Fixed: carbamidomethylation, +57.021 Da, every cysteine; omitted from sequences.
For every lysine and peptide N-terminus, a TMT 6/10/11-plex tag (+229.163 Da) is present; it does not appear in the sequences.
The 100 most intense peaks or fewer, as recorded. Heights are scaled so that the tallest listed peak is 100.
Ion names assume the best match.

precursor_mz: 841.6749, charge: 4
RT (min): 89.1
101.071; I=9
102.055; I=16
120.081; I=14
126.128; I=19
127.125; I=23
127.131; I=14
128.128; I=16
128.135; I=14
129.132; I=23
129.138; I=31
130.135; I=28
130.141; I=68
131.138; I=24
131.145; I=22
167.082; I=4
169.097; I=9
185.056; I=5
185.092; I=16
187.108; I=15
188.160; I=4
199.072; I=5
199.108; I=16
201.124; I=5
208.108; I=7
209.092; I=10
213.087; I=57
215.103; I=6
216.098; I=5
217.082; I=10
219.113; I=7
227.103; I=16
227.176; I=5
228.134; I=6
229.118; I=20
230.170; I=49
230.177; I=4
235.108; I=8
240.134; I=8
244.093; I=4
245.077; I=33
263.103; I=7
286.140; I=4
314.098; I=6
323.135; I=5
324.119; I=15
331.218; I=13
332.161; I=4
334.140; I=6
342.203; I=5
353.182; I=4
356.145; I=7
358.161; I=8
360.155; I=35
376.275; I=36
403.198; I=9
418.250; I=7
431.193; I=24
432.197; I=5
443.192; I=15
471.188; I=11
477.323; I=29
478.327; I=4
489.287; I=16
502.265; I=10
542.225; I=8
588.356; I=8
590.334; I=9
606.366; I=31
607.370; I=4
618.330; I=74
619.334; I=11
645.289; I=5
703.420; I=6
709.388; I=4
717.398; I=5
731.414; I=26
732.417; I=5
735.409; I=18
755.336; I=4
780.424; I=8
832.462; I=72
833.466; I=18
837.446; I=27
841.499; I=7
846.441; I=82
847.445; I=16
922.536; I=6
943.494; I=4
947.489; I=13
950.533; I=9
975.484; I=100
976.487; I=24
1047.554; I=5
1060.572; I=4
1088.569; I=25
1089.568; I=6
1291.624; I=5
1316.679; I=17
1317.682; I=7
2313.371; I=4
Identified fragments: 376.275 y1 +K, 477.323 y2 +T, 606.366 y3 +E, 735.409 y4 +E, 832.462 y5 +P, 1047.554 y7 +SQ, 1291.624 y9 +DE, 331.218 b1 +T, 418.250 b2 +S, 489.287 b3 +A, 618.330 b4 +E, 731.414 b5 +L, 846.441 b6 +D, 975.484 b7 +E, 1088.569 b8 +L, 1316.679 b10 +LD, 588.356 y3-H2O, 717.398 y4-H2O, 943.494 y6-NH3, 590.334 a4, 703.420 a5, 947.489 a7, 1060.572 a8, 185.092 internal PD-CO, 187.108 internal DV-CO, 199.072 internal ES-H2O, 199.108 internal PE-CO, 201.124 internal LD-CO, 209.092 internal PE-H2O, 213.087 internal PD, 215.103 internal DV, 216.098 internal SQ, 217.082 internal ES, 219.113 internal FA, 227.103 internal PE, 227.176 internal LL, 228.134 internal VQ, 229.118 internal LD, 235.108 internal DF-CO, 245.077 internal DE, 263.103 internal DF, 286.140 internal AVD, 334.140 internal DFA, 342.203 internal LLD, 356.145 internal PEE, 358.161 internal ELD, 360.155 internal PDF, 431.193 internal PDFA, 645.289 internal PDFAVD, 101.071 imm(Q), 102.055 imm(E), 120.081 imm(F), 230.170 cleaved tag, 126.128 reporter ion, 127.125 reporter ion, 127.131 reporter ion, 128.128 reporter ion, 128.135 reporter ion, 129.132 reporter ion, 129.138 reporter ion, 130.135 reporter ion, 130.141 reporter ion, 131.138 reporter ion, 131.145 reporter ion, 432.197 internal PDFA isotope, 478.327 y2 isotope, 607.370 y3 isotope, 619.334 b4 isotope, 732.417 b5 isotope, 833.466 y5 isotope, 847.445 b6 isotope, 976.487 b7 isotope, 1089.568 b8 isotope, 1317.682 b10 isotope
Putative IDs:
- TSAELDELLDVQPDFAVDESQPEETK	very strong, 99%
Monoisotopic mass: 3362.6659 Da; Precursor mass error: +1.4 ppm; Intensity explained: 88%; Bond coverage: 16 of 25; Taxon: Drosophila melanogaster; Neutral mass: 3362.670 Da; Order not fixed by the main ion series: L9-D10, V11-V17, D18-E19, S20-Q21

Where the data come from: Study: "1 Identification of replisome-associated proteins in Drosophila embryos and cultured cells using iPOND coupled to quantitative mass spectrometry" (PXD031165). Origin (species): Drosophila melanogaster. Recorded for this sample: material: whole embryos; time: 3-5 h after egg laying (post-MZT); extract: iPOND streptavidin pull-down of EdU-labelled nascent chromatin; multiplexed conditions: EdU pulse and thymidine chase replicates. Proteolysis was carried out with trypsin. Precursor fragmentation: HCD.